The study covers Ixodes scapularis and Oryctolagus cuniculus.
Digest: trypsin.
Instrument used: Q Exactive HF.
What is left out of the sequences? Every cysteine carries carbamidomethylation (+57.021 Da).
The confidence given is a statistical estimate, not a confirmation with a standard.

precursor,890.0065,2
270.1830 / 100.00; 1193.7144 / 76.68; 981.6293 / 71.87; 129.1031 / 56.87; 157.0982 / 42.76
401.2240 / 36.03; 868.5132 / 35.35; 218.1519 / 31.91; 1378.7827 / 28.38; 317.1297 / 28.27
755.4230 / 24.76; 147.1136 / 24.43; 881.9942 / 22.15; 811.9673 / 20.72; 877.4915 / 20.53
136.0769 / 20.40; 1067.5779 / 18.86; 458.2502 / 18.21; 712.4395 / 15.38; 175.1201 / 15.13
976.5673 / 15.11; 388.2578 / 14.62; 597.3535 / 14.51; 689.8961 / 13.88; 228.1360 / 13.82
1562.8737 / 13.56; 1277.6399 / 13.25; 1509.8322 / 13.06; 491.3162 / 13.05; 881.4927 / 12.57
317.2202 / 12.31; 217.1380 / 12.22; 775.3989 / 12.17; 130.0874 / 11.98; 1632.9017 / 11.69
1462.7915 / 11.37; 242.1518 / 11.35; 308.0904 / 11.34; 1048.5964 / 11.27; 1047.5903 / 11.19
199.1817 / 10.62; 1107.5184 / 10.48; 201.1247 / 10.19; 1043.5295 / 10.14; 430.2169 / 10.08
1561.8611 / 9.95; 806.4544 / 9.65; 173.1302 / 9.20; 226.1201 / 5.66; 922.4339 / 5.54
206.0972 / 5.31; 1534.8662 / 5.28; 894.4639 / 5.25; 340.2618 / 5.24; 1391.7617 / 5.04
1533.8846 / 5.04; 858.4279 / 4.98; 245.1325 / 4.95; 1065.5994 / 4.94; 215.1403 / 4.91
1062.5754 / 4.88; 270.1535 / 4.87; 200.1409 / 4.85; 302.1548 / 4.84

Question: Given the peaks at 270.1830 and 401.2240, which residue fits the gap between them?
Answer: Taking the difference yields 131.0410, in agreement with methionine (M), residue mass 131.0405.

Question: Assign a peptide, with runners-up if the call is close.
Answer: (carb)-LLMGQPDLRPQVAVAK
Match probability: 90%

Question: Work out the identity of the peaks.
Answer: 129.1031 = a1, 130.0874 = y1-NH3, 147.1136 = y1, 157.0982 = b1, 200.1409 = y2-H2O, 201.1247 = y2-NH3, 217.1380 = internal LM-CO, 218.1519 = y2, 226.1201 = internal QP, 228.1360 = internal QV, 242.1518 = internal AVA, 245.1325 = internal LM, 270.1830 = b2, 302.1548 = internal LMG, 317.1297 = internal MGQ, 317.2202 = y3, 388.2578 = y4, 401.2240 = b3, 430.2169 = internal LMGQ, 458.2502 = b4, 491.3162 = y9^2, 597.3535 = y11^2, 689.8961 = y13^2, 712.4395 = y7, 755.4230 = y14^2, 811.9673 = y15^2, 881.4927 = precursor-NH3^2, 881.9942 = precursor-NH3^2 M+1, 981.6293 = y9, 1067.5779 = b9, 1193.7144 = y11, 1378.7827 = y13, 1391.7617 = b12, 1462.7915 = b13, 1509.8322 = y14, 1561.8611 = b14, 1562.8737 = b14 M+1, 1632.9017 = b15

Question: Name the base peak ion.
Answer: It is b2 at m/z 270.1830: the first 2 residues (LL), charge 1+.